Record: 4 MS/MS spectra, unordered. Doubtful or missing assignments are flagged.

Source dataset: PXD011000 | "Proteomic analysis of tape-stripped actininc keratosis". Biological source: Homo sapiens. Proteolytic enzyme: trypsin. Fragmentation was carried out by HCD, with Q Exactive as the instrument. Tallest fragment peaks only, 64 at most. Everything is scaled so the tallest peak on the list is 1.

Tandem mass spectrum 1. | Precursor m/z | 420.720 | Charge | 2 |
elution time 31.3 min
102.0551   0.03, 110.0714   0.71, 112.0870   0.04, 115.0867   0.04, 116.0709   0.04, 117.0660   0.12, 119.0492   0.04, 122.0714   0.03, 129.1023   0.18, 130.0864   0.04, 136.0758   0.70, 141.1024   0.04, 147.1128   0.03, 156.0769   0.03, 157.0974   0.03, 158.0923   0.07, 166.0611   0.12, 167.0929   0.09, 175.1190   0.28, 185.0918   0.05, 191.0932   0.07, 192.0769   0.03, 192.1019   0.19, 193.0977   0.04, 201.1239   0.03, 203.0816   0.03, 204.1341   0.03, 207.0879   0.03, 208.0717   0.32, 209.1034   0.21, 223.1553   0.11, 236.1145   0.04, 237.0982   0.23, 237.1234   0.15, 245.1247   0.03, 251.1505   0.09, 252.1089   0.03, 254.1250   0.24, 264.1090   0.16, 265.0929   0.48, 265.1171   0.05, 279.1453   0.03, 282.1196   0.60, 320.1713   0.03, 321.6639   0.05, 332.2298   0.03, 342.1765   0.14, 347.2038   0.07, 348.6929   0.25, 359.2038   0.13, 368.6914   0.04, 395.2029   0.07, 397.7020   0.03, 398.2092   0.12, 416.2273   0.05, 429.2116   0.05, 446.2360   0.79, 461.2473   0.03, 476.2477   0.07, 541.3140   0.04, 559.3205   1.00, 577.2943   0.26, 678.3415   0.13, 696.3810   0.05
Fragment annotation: 175.1190 [y1], 359.2038 [y3], 446.2360 [y4], 559.3205 [y5], 696.3810 [y6], 348.6929 [y6++], 282.1196 [b2], 395.2029 [b3], 158.0923 [y1-NH3], 245.1247 [y2-NH3], 342.1765 [y3-NH3], 429.2116 [y4-NH3], 541.3140 [y5-H2O], 264.1090 [b2-H2O], 117.0660 [a1], 254.1250 [a2], 157.0974 [int. SP-CO], 185.0918 [int. SP], 201.1239 [int. IS], 223.1553 [int. HI-CO], 251.1505 [int. HI], 110.0714 [immonium H], 112.0870 [immonium R-NH3]
Peptide call: [Carbamidomethyl]-SHISPSR
Confidence in the match: 0.90
Bond coverage: 5 of 6; Protein: Filaggrin-2 (FLG2, Q5D862); Position in protein: 211-217; Residues the ladder does not order: P5-S6

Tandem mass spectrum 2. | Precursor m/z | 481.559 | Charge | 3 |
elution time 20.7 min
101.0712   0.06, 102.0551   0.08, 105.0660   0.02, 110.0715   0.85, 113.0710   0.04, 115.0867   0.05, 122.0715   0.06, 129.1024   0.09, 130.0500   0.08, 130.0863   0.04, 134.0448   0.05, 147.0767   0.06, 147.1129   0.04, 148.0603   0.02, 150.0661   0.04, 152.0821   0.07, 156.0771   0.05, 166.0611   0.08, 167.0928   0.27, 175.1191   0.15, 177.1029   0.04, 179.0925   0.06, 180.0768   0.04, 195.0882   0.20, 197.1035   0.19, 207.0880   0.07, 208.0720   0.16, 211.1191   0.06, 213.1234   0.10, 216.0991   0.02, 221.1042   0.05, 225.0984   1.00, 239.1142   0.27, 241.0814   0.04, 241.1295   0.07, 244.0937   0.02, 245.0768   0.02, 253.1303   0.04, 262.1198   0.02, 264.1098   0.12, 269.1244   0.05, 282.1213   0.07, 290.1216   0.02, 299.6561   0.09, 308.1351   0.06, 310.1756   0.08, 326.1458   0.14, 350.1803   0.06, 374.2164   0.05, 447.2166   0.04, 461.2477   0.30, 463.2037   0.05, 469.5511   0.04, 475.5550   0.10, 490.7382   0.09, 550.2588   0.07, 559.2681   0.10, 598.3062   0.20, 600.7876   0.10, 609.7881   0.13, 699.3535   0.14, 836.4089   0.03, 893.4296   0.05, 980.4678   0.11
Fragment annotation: 175.1191 [y1], 374.2164 [y3], 461.2477 [y4], 598.3062 [y5], 299.6561 [y5++], 699.3535 [y6], 350.1803 [y6++], 836.4089 [y7], 893.4296 [y8], 447.2166 [y8++], 980.4678 [y9], 490.7382 [y9++], 559.2681 [y10++], 609.7881 [y11++], 225.0984 [b2], 326.1458 [b3], 463.2037 [b4], 550.2588 [y10-H2O++], 600.7876 [y11-H2O++], 207.0880 [b2-H2O], 308.1351 [b3-H2O], 197.1035 [a2], 475.5550 [p-H2O+++], 167.0928 [int. GH-CO], 195.0882 [int. GH], 211.1191 [int. HT-CO], 216.0991 [int. SQ], 221.1042 [int. HT-H2O], 239.1142 [int. HT], 264.1098 [int. HSG-H2O], 282.1213 [int. HSG], 101.0712 [immonium Q], 110.0715 [immonium H]
Peptide call: SHTHSGHTHSQAR
Confidence in the match: 0.99
Bond coverage: 10 of 12; Protein: Filaggrin-2 (FLG2, Q5D862); Position in protein: 1893-1905; Residues the ladder does not order: S1-H2, Q11-A12

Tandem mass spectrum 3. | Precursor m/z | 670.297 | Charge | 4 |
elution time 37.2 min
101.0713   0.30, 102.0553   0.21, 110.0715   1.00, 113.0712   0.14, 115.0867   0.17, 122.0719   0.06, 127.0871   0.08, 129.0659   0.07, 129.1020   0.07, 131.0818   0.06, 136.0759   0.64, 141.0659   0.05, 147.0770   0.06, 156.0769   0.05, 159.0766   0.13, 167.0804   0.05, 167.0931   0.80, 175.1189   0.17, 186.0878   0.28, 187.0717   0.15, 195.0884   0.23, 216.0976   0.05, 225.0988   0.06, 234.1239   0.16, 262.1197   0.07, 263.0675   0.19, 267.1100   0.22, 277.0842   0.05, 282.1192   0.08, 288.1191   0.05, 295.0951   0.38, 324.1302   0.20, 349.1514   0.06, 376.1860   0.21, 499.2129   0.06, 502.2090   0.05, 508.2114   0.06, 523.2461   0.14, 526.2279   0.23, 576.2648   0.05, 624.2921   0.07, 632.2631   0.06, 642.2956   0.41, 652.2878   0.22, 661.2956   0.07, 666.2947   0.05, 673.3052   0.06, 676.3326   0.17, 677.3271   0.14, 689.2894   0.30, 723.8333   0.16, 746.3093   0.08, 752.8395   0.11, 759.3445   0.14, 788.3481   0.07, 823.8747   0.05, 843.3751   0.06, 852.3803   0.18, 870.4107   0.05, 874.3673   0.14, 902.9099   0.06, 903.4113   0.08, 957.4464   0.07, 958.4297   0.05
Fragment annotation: 175.1189 [y1], 676.3326 [y6], 870.4107 [y8], 957.4464 [y9], 576.2648 [y11++], 673.3052 [y13++], 723.8333 [y14++], 759.3445 [y15++], 823.8747 [y16++], 852.3803 [y17++], 902.9099 [y18++], 195.0884 [b1], 324.1302 [b2], 526.2279 [b4], 689.2894 [b5], 746.3093 [b6], 874.3673 [b7], 843.3751 [y17-H2O++], 958.4297 [y19-NH3++], 508.2114 [b4-H2O], 167.0931 [a1], 661.2956 [a5], 131.0818 [int. TG-CO], 141.0659 [int. TG-H2O], 159.0766 [int. TG], 186.0878 [int. GQ], 187.0717 [int. GE], 216.0976 [int. QS], 225.0988 [int. HS], 282.1192 [int. GHS], 288.1191 [int. TGE], 349.1514 [int. YGQ], 101.0713 [immonium Q], 102.0553 [immonium E], 110.0715 [immonium H], 136.0759 [immonium Y], 903.4113 [y18++ isotope]
Peptide call: [Carbamidomethyl]-HETTYGQTGEATGHGHSGHGQSTQR
Confidence in the match: 0.45
Not ruled out: H[Carbamidomethyl]ETTYGQTGEATGHGHSGHGQSTQR (0.40); another sequence or form (0.15)
Positional isomers that this scan does not fully resolve.
Protein: Filaggrin-2 (FLG2, Q5D862); Position in protein: 1388-1412

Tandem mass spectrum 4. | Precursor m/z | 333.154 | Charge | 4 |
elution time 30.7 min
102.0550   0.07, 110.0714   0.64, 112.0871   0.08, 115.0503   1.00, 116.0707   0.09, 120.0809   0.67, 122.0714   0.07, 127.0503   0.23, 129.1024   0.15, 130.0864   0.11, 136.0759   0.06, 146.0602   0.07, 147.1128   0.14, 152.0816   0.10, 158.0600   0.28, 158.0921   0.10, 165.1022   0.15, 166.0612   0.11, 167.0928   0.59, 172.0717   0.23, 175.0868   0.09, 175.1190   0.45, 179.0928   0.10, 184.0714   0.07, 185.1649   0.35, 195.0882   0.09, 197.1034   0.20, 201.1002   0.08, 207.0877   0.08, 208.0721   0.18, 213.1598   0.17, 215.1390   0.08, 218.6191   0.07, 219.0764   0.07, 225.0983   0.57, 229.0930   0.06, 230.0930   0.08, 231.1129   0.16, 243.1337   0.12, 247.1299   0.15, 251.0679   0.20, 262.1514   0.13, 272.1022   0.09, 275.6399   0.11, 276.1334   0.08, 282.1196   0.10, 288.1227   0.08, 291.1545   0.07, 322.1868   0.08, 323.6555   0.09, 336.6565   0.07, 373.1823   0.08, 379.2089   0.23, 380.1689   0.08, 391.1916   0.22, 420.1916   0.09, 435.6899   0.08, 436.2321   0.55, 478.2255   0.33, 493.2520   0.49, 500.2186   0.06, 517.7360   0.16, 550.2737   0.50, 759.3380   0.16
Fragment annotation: 175.1190 [y1], 391.1916 [y3], 478.2255 [y4], 336.6565 [y5++], 759.3380 [y6], 380.1689 [y6++], 517.7360 [y8++], 420.1916 [y10+++], 158.0921 [y1-NH3], 373.1823 [y3-H2O], 435.6899 [y7-NH3++], 102.0550 [immonium E], 110.0714 [immonium H], 112.0871 [immonium R-NH3], 120.0809 [immonium F]
Peptide call: ASHFQSH[Carbamidomethyl]SSER
Confidence in the match: 0.90
Bond coverage: 7 of 10; Protein: Filaggrin-2 (FLG2, Q5D862); Position in protein: 2325-2335; Residues the ladder does not order: S2-H3, F4-Q5, S9-E10